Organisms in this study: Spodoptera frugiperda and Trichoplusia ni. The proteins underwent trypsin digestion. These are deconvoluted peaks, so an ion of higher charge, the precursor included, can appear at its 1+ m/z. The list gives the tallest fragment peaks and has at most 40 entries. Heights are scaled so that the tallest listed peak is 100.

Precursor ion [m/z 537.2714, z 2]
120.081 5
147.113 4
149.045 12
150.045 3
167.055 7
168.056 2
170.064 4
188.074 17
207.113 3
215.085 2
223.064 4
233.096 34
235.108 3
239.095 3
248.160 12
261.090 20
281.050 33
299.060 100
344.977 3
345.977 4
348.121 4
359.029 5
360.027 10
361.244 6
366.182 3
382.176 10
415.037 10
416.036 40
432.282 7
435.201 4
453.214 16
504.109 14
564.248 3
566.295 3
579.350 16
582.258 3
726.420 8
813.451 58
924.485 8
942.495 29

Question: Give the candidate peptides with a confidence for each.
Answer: MESFFAITK
Assignment confidence: 99%

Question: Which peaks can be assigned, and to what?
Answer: Imm-F = 120.081; y1 = 147.113; a2 = 233.096; y2 = 248.160; b2 = 261.090; b3 = 348.121; y3 = 361.244; internal FFA = 366.182; internal SFF = 382.176; y4 = 432.282; internal SFFA = 453.214; y5 = 579.350; y6 = 726.420; y7 = 813.451; y8-18 = 924.485; y8 = 942.495

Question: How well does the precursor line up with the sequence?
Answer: The mass error is +1.8 ppm, as the calculated m/z is 537.2704.

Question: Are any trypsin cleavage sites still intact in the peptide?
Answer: No.

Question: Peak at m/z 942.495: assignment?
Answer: What appears at m/z 942.495 is y8, namely the last 8 residues (ESFFAITK), charge 1+.